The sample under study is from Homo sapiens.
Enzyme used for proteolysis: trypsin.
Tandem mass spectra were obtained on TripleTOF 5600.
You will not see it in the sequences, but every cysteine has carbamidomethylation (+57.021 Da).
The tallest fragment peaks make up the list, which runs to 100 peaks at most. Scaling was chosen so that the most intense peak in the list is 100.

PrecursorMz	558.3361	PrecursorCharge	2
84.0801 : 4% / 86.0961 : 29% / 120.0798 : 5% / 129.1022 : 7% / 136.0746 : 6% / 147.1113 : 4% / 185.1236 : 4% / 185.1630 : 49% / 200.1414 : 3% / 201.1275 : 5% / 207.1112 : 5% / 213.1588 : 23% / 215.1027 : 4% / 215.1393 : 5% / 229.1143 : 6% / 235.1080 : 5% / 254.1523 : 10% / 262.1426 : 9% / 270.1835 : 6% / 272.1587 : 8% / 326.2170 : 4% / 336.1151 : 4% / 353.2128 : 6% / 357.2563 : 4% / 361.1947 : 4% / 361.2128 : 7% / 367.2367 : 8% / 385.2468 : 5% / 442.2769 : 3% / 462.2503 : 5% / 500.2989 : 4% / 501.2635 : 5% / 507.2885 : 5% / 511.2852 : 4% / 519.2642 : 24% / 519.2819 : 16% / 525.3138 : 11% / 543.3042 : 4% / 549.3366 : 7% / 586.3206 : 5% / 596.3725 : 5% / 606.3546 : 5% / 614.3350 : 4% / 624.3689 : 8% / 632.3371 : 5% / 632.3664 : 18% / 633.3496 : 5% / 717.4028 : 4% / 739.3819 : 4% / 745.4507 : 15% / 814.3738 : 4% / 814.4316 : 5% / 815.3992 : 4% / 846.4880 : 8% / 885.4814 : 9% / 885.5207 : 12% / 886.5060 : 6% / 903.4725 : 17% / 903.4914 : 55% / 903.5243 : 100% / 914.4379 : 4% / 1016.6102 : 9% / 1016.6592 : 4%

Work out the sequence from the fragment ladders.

The precursor has m/z 558.3361 and charge 2+, which gives a neutral mass of 1114.658 Da.

The y-ion series, read from the C-terminus, with a start of 19.018 (water plus a proton):
y1 147.1113: +128.0935 = K
y2 262.1426: +115.0313 = D
y3 361.2128: +99.0702 = V
y4 462.2503: +101.0375 = T
y5 519.2819: +57.0316 = G
y6 632.3664: +113.0845 = L/I
y7 745.4507: +113.0843 = L/I
y8 846.4880: +101.0373 = T
y9 903.5243: +57.0363 = G
y10 1016.6102: +113.0859 = L/I
End of the y ladder to MH+: 99.05 = V

b series | from N-terminus | start H+ (1.007):
b2 213.1588: +212.1515 = a gap that fits L/I + V (order open)
b3 270.1835: +57.0247 = G

Result: VIGTLLGTVDK, 1114.660 Da (calculated). Caveat: nothing in these steps tells L from I.

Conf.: 99%
Annotated peaks: y(1) +K (147.1113), y(2) +D (262.1426), y(3) +V (361.2128), y(4) +T (462.2503), y(5) +G (519.2819), y(6) +L (632.3664), y(7) +L (745.4507), y(8) +T (846.4880), y(9) +G (903.5243), y(10) +I (1016.6102), b(2) +VI (213.1588), b(3) +G (270.1835), y(1)-H2O (129.1022), y(5)-H2O (501.2635), y(9)-H2O (885.5207), y(9)-NH3 (886.5060), y(10)-NH3++ (500.2989), a(2) (185.1630), p-H2O++ (549.3366), internal-VD (215.1027), internal-TL (215.1393), internal-IGTL (385.2468), imm. K-NH3 (84.0801), imm. L/I (86.0961)